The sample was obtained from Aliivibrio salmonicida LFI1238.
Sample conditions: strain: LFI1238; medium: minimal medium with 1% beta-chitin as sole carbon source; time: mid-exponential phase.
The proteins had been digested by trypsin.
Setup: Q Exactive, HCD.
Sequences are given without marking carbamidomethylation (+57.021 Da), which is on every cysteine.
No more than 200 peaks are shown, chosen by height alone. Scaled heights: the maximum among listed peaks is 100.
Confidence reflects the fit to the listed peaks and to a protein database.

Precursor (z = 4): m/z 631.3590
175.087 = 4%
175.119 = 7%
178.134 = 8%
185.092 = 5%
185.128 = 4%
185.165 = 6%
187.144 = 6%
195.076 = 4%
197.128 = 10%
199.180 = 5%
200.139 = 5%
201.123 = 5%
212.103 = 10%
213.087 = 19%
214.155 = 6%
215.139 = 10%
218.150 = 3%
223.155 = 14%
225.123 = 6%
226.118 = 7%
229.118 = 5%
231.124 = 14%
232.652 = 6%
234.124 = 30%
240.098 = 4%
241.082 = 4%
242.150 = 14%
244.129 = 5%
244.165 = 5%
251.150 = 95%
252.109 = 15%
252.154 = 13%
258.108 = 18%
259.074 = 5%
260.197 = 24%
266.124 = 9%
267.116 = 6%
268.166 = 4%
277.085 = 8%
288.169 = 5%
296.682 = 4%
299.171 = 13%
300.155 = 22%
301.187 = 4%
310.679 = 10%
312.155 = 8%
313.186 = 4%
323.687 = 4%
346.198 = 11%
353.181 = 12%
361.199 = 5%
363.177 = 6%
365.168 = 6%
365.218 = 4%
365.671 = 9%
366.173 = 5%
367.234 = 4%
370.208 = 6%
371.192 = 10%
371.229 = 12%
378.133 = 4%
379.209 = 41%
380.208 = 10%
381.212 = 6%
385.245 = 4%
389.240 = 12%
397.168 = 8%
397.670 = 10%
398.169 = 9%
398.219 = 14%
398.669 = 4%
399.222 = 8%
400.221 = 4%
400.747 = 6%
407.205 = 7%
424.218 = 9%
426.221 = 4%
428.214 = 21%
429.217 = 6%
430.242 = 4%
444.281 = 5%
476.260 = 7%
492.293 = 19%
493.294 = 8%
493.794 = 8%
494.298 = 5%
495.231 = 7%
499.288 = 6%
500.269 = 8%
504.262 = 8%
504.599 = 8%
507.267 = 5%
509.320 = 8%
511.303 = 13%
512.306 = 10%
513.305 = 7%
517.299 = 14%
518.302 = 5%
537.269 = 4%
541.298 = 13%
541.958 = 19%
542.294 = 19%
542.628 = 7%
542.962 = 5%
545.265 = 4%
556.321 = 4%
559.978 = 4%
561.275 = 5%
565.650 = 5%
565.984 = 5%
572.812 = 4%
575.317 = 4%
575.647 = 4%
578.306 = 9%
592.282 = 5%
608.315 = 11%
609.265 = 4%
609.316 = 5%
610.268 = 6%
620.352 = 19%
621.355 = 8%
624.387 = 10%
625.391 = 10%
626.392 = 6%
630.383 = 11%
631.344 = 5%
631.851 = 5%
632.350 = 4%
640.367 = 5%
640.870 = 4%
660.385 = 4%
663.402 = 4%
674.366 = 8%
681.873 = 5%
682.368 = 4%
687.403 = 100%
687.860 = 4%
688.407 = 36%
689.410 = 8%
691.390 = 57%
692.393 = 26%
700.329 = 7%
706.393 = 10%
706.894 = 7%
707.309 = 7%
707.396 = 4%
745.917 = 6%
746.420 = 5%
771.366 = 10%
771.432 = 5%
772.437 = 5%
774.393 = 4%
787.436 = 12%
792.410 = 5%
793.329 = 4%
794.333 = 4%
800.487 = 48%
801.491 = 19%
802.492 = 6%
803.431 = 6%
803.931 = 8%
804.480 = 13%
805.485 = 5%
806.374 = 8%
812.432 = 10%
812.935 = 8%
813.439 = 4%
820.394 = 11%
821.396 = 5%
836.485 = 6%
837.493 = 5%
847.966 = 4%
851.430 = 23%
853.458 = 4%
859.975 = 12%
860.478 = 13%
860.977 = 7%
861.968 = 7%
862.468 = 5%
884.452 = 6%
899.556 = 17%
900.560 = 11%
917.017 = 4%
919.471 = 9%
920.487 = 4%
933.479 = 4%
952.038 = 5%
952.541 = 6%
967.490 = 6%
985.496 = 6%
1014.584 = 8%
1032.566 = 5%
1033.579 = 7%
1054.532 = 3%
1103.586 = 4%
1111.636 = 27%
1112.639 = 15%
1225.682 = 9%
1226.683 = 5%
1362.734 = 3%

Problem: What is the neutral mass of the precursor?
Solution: 2521.407 Da = 4 × (m/z − 1.00728).

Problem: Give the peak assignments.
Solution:
y(2)+ +IK: 260.197
y(3)+ +E: 389.240
y(4)+ +Q: 517.299
y(6)+ +GL: 687.403
y(7)+ +I: 800.487
y(7)++: 400.747
y(8)+ +V: 899.556
y(9)+ +D: 1014.584
y(10)+ +P: 1111.636
y(10)++: 556.321
y(11)+ +N: 1225.682
y(12)+ +H: 1362.734
y(12)++: 681.873
y(13)++ +K: 745.917
y(14)++ +D: 803.431
y(15)++ +I: 859.975
y(17)++ +AI: 952.038
b(2)+ +LH: 251.150
b(3)+ +Q: 379.209
b(4)+ +L: 492.293
b(5)+ +Q: 620.352
b(5)++: 310.679
b(6)+ +A: 691.390
b(6)++: 346.198
b(7)+ +I: 804.480
b(12)++: 706.393
b(14)++ +PD: 812.432
b(14)+++: 541.958
b(15)++ +V: 861.968
y(3)-H2O+: 371.229
y(4)-H2O+: 499.288
y(4)-NH3+: 500.269
b(3)-H2O+: 361.199
b(6)-NH3+: 674.366
b(11)-H2O++: 640.367
b(15)-NH3++: 853.458
a(2)+: 223.155
int PD-CO: 185.092
int AI: 185.128
int ID-CO: 201.123
int NP: 212.103
int PD: 213.087
int QL-CO: 214.155
int ID: 229.118
int QE-H2O: 240.098
int QL: 242.150
int DK: 244.129
int HN: 252.109
int QE: 258.108
int HQ: 266.124
int GLQ: 299.171
int PDV: 312.155
int LQA: 313.186
int LQE-H2O: 353.181
int QLQ: 370.208
int LQE: 371.192
int GLQE: 428.214
int DKHN: 495.231
int HQLQ: 507.267
b(2)+ 13C: 252.154
b(3)+ 13C: 380.208
int GLQE 13C: 429.217
b(4)+ 13C: 493.294
b(4)+ 13C2: 494.298
y(4)+ 13C: 518.302
b(14)+++ 13C: 542.294
b(14)+++ 13C2: 542.628
b(14)+++ 13C3: 542.962
b(5)+ 13C: 621.355
b(11)-H2O++ 13C: 640.870
y(6)+ 13C: 688.407
y(6)+ 13C2: 689.410
b(6)+ 13C: 692.393
b(12)++ 13C: 706.894
b(12)++ 13C2: 707.396
y(13)++ 13C: 746.420
y(7)+ 13C: 801.491
y(7)+ 13C2: 802.492
y(14)++ 13C: 803.931
b(7)+ 13C: 805.485
b(14)++ 13C: 812.935
b(14)++ 13C2: 813.439
y(15)++ 13C: 860.478
y(15)++ 13C2: 860.977
b(15)++ 13C: 862.468
y(8)+ 13C: 900.560
y(17)++ 13C: 952.541
y(10)+ 13C: 1112.639
y(11)+ 13C: 1226.683

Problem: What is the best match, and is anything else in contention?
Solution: {"LHQLQAIIDKHNPDVIGLQEIK": 0.99}

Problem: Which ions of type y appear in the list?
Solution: y2, y3, y4, y6, y7, y8, y9, y10, y11, y12, y13, y14, y15 and y17.

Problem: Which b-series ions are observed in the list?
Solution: b2, b3, b4, b5, b6, b7, b12, b14 and b15.

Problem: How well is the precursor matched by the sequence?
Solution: That is an error of +2.1 ppm, since the calculated m/z is 631.3577.